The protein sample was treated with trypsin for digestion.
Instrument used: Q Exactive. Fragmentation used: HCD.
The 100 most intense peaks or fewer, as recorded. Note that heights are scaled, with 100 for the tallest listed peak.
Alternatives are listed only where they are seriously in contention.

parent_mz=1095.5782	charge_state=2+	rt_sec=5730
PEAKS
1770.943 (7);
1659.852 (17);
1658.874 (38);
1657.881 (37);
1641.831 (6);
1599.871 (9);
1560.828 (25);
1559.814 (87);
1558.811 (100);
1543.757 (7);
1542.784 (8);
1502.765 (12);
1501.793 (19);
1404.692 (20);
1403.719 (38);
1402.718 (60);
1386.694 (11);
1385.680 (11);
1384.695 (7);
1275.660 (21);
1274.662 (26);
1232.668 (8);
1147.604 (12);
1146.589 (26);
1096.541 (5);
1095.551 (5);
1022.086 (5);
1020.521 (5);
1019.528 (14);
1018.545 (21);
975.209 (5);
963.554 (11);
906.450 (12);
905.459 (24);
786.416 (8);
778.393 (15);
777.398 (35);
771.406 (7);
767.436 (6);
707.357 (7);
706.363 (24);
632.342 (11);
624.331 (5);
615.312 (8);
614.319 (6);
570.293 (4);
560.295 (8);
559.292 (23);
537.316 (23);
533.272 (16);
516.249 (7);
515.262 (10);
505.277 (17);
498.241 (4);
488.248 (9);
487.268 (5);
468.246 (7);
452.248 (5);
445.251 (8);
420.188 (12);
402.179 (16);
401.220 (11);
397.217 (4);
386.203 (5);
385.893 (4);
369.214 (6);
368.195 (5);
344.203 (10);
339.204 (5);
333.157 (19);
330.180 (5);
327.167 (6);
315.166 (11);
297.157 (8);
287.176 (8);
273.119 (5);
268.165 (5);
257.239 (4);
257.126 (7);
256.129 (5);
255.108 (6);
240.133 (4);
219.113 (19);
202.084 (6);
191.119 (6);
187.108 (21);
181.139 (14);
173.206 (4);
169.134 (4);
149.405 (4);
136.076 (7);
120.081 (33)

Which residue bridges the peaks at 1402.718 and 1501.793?
Gap 99.075: valine (V), residue mass 99.068.

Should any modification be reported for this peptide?
Yes, it has a heavy SILAC label on R19.

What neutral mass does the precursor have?
Subtract 1.00728 from the m/z and multiply the result by 2: 2189.142 Da.

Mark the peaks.
181.139 -> y1, 344.203 -> y2, 445.251 -> y3, 559.292 -> y4, 706.363 -> y5, 777.398 -> y6, 905.459 -> y7, 1018.545 -> y8, 1274.662 -> y10, 1402.718 -> y11, 1501.793 -> y12, 1558.811 -> y13, 1657.881 -> y14, 219.113 -> b2, 333.157 -> b3, 420.188 -> b4, 533.272 -> b5, 632.342 -> b6, 1385.680 -> y11-17, 402.179 -> b4-18, 515.262 -> b5-18, 516.249 -> b5-17, 615.312 -> b6-17, 771.406 -> b8-17, 191.119 -> a2, 505.277 -> a5, 202.084 -> NS internal, 255.108 -> ANS-18 internal, 257.126 -> QQ internal, 273.119 -> ANS internal, 297.157 -> NSL-18 internal, 315.166 -> NSL internal, 386.203 -> ANSL internal, 120.081 -> imm. F, 136.076 -> imm. Y, 560.295 -> y4 13C, 1275.660 -> y10 13C, 1386.694 -> y11-17 13C, 1403.719 -> y11 13C, 1559.814 -> y13 13C, 1560.828 -> y13 13C2, 1658.874 -> y14 13C

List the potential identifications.
FANSLVGVQQQLQAFNTYR[+6.0201]
How sure: almost certain

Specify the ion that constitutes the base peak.
m/z 1558.811 is y13: the last 13 residues (GVQQQLQAFNTYR), charge 1+.